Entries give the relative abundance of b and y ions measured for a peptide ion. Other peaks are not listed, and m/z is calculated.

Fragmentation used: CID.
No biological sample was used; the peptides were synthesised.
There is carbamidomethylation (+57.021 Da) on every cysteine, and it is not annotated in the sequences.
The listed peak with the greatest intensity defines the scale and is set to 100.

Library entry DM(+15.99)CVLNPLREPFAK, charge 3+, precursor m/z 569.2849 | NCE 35
[183.113:1] y3++
[218.150:1] y2
[263.070:8] b2
[296.160:1] y5++
[365.218:1] y3
[374.211:1] y6++
[423.100:5] b3
[430.753:1] y7++
[462.271:2] y4
[479.279:8] y8++
[522.169:5] b4
[536.301:18] y9++
[558.270:5] b9++
[591.314:1] y5
[592.843:39] y10++
[635.253:2] b5
[642.377:31] y11++
[722.392:100] y12++
[744.852:1] b12++
[747.415:1] y6
[749.296:1] b6
[780.371:1] b13++
[795.910:1] y13++
[846.348:1] b7
[860.499:1] y7
[957.552:1] y8
[959.432:1] b8
[1071.595:1] y9
[1184.679:1] y10
[1244.576:1] b10

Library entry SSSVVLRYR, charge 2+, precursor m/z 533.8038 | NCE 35
[175.071:80] b2
[175.119:80] y1
[262.103:14] b3
[304.187:14] y4++
[338.182:89] y2
[353.722:32] y5++
[361.172:27] b4
[365.216:2] b7++
[403.256:47] y6++
[446.748:100] b8++
[446.772:100] y7++
[460.240:22] b5
[490.288:45] y8++
[494.283:31] y3
[573.324:9] b6
[607.367:68] y4
[706.436:59] y5
[729.425:88] b7
[805.504:10] y6
[892.489:80] b8
[892.536:80] y7
[979.568:1] y8

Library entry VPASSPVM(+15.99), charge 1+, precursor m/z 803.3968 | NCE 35
[265.122:4] y2
[268.166:1] b3
[355.198:2] b4
[362.174:100] y3
[442.230:28] b5
[449.206:23] y4
[536.238:11] y5
[539.282:6] b6
[607.276:6] y6
[638.351:56] b7
[704.328:27] y7

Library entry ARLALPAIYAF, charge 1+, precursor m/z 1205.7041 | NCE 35
[341.230:2] b3
[400.187:3] y3
[412.267:14] b4
[513.271:6] y4
[525.351:36] b5
[584.308:3] y5
[622.404:4] b6
[681.361:45] y6
[693.441:28] b7
[794.445:8] y7
[806.525:23] b8
[865.482:1] y8
[969.588:51] b9
[978.566:4] y9
[1040.625:100] b10
[1134.667:8] y10

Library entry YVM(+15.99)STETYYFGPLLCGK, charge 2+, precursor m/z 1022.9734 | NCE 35
[364.165:20] y3
[410.174:7] b3
[446.241:1] y8++
[477.249:9] y4
[497.206:2] b4
[590.333:2] y5
[598.254:3] b5
[609.305:1] y10++
[687.386:35] y6
[724.350:1] y12++
[727.297:8] b6
[744.407:100] y7
[818.390:1] y14++
[828.344:10] b7
[891.476:77] y8
[891.907:77] y15++
[941.442:1] y16++
[991.408:46] b8
[1054.539:77] y9
[1154.471:23] b9
[1217.602:24] y10
[1301.539:32] b10
[1318.650:30] y11
[1358.561:13] b11
[1447.693:21] y12
[1455.614:1] b12
[1548.740:4] y13
[1568.698:4] b13
[1635.772:8] y14
[1681.782:11] b14
[1782.808:1] y15
[1841.812:7] b15
[1898.834:1] b16

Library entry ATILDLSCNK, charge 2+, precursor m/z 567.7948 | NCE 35
[173.092:2] b2
[261.156:10] y2
[286.176:17] b3
[311.155:1] y5++
[399.260:34] b4
[421.186:31] y3
[425.210:2] y7++
[481.752:43] y8++
[508.218:61] y4
[514.287:23] b5
[532.276:3] y9++
[621.302:31] y5
[627.371:49] b6
[714.403:18] b7
[736.329:100] y6
[849.413:68] y7
[874.434:6] b8
[962.498:24] y8
[988.477:6] b9
[1063.545:1] y9

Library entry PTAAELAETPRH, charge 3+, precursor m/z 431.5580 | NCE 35
[156.077:9] y1
[199.108:11] b2
[205.119:8] y3++
[255.643:24] y4++
[270.145:3] b3
[312.178:4] y2
[320.164:11] y5++
[341.182:5] b4
[355.683:21] y6++
[409.231:100] y3
[412.225:14] y7++
[470.225:32] b5
[476.746:7] y8++
[510.278:58] y4
[512.265:17] y9++
[547.783:53] y10++
[569.299:28] b11++
[583.309:63] b6
[598.307:43] y11++
[639.321:56] y5
[654.346:24] b7
[710.358:15] y6
[783.388:24] b8
[823.442:2] y7
[884.436:2] b9
[952.485:1] y8
[1023.522:1] y9

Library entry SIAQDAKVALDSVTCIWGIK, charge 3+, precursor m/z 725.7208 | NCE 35
[252.152:1] y4++
[260.197:2] y2
[272.160:7] b3
[317.218:21] y3
[400.219:4] b4
[407.227:1] b8++
[439.234:8] y7++
[488.768:5] y8++
[499.287:9] b10++
[503.298:27] y4
[515.246:8] b5
[532.284:6] y9++
[556.801:9] b11++
[586.283:15] b6
[600.317:23] b12++
[616.382:26] y5
[646.339:13] y11++
[649.851:21] b13++
[700.375:29] b14++
[714.378:43] b7
[731.392:3] y13++
[776.412:29] y6
[780.390:12] b15++
[795.440:6] y14++
[813.446:9] b8
[830.958:11] y15++
[836.932:18] b16++
[877.460:71] y7
[884.484:10] b9
[888.472:18] y16++
[929.972:19] b17++
[952.501:5] y17++
[976.528:25] y8
[988.019:19] y18++
[997.568:9] b10
[1015.025:100] b19++
[1044.562:3] y19++
[1063.560:9] y9
[1112.595:7] b11
[1178.587:8] y10
[1199.627:3] b12
[1291.672:1] y11
[1298.695:4] b13
[1461.777:1] y13
[1660.909:1] y15
[1672.857:1] b16